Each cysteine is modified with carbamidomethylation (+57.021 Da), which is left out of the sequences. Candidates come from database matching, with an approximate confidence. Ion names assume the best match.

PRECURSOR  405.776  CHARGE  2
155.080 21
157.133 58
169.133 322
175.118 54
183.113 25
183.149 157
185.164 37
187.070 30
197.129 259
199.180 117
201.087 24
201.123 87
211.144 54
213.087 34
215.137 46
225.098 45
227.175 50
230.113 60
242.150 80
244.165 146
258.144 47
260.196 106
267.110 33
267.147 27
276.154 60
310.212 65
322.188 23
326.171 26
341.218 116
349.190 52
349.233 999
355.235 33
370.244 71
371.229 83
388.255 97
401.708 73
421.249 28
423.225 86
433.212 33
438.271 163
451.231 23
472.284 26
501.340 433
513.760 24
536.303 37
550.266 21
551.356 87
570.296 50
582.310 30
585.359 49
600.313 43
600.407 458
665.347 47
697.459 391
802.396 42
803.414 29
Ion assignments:
260.196	y2 +IK
388.255	y3 +Q
501.340	y4 +I
600.407	y5 +V
697.459	y6 +P
349.233	y6 2+
211.144	b2 +LP
310.212	b3 +V
551.356	b5 +IQ
370.244	y3-H2O
371.229	y3-NH3
183.149	a2
169.133	int PV-CO
197.129	int PV
242.150	int IQ
341.218	int VIQ
355.235	int IQI
438.271	int PVIQ
Top candidate: LPVIQIK, probability 0.98
Modified residues: none | Matched intensity: 70% | Backbone bonds with an ion: 5 of 6 | Protein match: Probable septum site-determining protein MinC (minC, O67034) | Neutral mass: 809.537 Da | Cleavage: one end was not made by the enzyme

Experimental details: Source organism: Aquifex aeolicus. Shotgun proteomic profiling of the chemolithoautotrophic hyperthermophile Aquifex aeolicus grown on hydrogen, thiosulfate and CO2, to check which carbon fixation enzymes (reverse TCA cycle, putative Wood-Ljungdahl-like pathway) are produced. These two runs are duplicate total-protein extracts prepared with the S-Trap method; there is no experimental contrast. Conditions of this sample: strain: VF5; material: cells; medium: SME mineral medium with thiosulfate under H2/CO2; time: late exponential phase; extract: total protein extract (5% SDS), S-Trap digestion. Digestion enzyme: trypsin. Mass spectrometer: Q Exactive. Fragmentation method: HCD.